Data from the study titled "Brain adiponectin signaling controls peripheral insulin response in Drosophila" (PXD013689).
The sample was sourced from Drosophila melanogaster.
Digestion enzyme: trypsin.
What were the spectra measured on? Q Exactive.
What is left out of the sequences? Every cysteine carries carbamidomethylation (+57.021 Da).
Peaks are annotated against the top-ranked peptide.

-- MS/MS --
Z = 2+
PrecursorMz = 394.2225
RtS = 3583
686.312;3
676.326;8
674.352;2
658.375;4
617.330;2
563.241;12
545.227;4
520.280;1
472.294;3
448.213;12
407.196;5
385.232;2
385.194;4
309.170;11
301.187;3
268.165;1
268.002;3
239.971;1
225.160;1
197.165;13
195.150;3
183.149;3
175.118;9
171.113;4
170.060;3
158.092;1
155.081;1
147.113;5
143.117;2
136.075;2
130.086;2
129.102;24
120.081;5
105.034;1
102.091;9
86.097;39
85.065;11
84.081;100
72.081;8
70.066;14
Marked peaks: 147.113 is y1, 407.196 is y3, 520.280 is y4, 617.330 is y5, 309.170 is y5++, 674.352 is y6, 171.113 is b2, 268.165 is b3, 129.102 is y1-H2O, 130.086 is y1-NH3, 143.117 is a2, 70.066 is imm(P), 84.081 is imm(K-NH3), 86.097 is imm(L/I)
Best hit: LGPIMEK
Match probability: 99%
PTMs: none | Elemental formula: C35H62N8O10S | Error: -0.7 ppm | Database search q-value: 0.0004 | Protein match: Large ribosomal subunit protein mL54 (mRpL54, Q8T9B2) | Protein positions: 44-50 | Species: Drosophila melanogaster | Neutral mass: 786.430 Da